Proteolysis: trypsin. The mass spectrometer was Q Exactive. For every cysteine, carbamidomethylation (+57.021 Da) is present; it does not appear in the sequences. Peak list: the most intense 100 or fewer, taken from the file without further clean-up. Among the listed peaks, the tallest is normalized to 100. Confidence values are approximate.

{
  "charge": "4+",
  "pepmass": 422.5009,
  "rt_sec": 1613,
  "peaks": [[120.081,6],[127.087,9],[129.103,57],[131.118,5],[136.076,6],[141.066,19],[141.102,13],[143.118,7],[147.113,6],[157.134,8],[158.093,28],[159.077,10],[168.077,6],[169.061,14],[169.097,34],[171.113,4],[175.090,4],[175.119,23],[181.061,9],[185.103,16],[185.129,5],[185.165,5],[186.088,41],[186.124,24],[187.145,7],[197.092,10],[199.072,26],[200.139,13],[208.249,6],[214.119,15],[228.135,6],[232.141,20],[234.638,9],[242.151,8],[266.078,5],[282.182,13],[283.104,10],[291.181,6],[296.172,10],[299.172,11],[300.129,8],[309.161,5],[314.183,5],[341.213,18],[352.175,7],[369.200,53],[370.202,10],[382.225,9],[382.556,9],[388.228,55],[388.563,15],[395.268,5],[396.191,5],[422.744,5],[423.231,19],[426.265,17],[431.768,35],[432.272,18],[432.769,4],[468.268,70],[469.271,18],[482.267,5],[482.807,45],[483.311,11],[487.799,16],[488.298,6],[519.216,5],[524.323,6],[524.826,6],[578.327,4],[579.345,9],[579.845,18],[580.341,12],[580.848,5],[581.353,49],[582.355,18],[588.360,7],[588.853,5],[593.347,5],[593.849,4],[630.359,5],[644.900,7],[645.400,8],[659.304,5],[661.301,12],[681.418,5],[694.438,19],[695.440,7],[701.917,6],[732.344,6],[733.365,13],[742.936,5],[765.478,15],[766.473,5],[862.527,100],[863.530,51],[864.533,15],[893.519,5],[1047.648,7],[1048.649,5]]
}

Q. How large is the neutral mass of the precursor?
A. Subtract 1.00728 from the m/z and multiply the result by 4: 1685.974 Da.

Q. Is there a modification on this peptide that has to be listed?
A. No, nothing to report.

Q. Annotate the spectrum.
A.
862.527 y8
468.268 y4
369.200 y3
863.530 y8 13C
581.353 y5
186.088 int NA
431.768 y8++
169.097 int PA
158.093 y1-NH3
186.124 a2
175.119 y1
232.141 y2
694.438 y6
469.271 y4 13C
579.845 y11-NH3++
582.355 y5 13C
432.272 y8++ 13C
185.103 y3++
214.119 b2
864.533 y8 13C2
765.478 y7
200.139 int NL-CO
141.102 int PA-CO
282.182 int PAI
580.341 y11-NH3++ 13C
299.172 int ANL
370.202 y3 13C
197.092 b2-NH3
234.638 y4++
242.151 int LQ
300.129 int NAN
157.134 int AI-CO
645.400 y12++ 13C
1047.648 y10
695.440 y6 13C
588.360 y11++
352.175 y3-NH3
644.900 y12++
291.181 y5++
524.323 y10++
701.917 y13++
228.135 int NL
524.826 y10++ 13C
395.268 int PAII
185.129 int AI
1048.649 y10 13C
580.848 y11-NH3++ 13C2
314.183 int QGK
432.769 y8++ 13C2

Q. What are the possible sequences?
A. VNANLQGKPAIIVHGR
Conf.: 0.99

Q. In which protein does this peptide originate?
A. D-(-)-3-hydroxybutyrate oligomer hydrolase (C5615_31795, A0A2S8IAR9, Burkholderia cepacia), residues 556 to 571 (other genes whose proteins hold it: 14).

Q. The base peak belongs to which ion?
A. The ion y8 accounts for m/z 862.527: the last 8 residues (PAIIVHGR), charge 1+.

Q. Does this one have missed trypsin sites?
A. No.

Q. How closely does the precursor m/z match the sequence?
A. Theory gives m/z 422.4995; the error is then +3.3 ppm.